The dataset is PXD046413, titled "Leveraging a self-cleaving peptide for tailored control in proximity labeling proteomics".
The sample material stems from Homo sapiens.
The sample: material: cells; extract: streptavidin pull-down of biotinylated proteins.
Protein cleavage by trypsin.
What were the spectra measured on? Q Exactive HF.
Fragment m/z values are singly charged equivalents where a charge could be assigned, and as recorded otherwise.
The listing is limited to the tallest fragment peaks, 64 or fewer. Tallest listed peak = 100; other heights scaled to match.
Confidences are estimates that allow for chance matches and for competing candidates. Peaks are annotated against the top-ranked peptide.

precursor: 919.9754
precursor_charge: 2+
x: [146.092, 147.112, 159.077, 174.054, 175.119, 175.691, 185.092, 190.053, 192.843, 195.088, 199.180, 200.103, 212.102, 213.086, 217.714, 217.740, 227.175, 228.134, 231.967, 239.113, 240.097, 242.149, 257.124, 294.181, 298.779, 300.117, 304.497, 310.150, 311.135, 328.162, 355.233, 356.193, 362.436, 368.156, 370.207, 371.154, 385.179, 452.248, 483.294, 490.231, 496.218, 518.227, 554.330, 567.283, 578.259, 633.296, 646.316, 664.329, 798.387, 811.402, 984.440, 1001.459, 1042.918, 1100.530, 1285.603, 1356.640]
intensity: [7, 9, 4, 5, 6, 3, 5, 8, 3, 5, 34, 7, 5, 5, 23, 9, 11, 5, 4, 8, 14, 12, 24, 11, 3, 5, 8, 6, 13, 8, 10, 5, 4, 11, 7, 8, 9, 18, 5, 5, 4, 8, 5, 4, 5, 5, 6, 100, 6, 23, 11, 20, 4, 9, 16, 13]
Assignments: 147.112 is y1+, 159.077 is internal SA, 185.092 is internal PD-CO, 199.180 is a2+, 200.103 is internal QA, 213.086 is internal PD, 227.175 is b2+, 228.134 is internal QV, 242.149 is internal IQ, 257.124 is internal QQ, 294.181 is y2+, 300.117 is internal PDS, 328.162 is internal QQA, 355.233 is b3+, 356.193 is internal AGQV, 370.207 is internal IQQ, 371.154 is internal PDSA, 452.248 is y4+, 483.294 is b4+, 518.227 is internal PDSAF, 554.330 is b5+, 567.283 is y5+, 646.316 is y6-H2O+, 664.329 is y6+, 798.387 is y14-NH3++, 811.402 is y7+, 984.440 is y8-NH3+, 1001.459 is y8+, 1100.530 is y9+, 1285.603 is y11+, 1356.640 is y12+
Putative peptide: IIQQAGQVW[+3.9949]FPDSAFK - 0.90
Formula: C86H127N21O24
Calculated monoisotopic mass: 1837.9363 Da
Share of listed intensity explained: 70%
Bonds covered: 12 of 15
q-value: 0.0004
Measured neutral mass: 1837.936 Da
Residues the ladder does not order: G6-Q7, S13-A14